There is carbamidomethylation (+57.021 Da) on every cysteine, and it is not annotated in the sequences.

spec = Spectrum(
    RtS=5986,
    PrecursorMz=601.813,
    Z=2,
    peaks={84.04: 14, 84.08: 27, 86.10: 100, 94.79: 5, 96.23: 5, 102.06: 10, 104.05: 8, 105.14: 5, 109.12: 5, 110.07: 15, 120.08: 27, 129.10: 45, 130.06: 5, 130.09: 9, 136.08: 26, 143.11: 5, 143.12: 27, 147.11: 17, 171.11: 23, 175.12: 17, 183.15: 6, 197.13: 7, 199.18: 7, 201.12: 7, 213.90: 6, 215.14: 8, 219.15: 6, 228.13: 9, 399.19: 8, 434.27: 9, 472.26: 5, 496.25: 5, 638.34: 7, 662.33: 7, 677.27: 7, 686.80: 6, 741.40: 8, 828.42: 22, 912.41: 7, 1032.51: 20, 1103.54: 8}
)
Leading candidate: VAGFSSFGGFVK, 99%
PTMs: none | Elemental formula: C58H83N13O15 | Matched intensity: 41% | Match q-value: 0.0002 | Protein match: YhbE (BATR1942_02070, A0ABN3Z6F1) | Protein's organism: Bacillus atrophaeus | Observed mass: 1201.611 Da
Identified fragments: immonium K-NH3 84.08, immonium F 120.08, y1-H2O 129.10, y1-NH3 130.09, a2 143.12, y1 147.11, b2 171.11, b3 228.13, y8 828.42, y10 1032.51, y11 1103.54

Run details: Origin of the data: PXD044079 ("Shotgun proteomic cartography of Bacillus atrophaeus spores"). The sample under study is from Bacillus atrophaeus ATCC 9372. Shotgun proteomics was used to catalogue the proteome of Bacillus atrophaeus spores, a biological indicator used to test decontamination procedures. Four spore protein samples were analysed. Experimental condition: strain: ATCC 9372; material: spores; extract: SDS-PAGE single band, trypsin digest. Proteolysis was carried out with trypsin. The instrument was Q Exactive HF.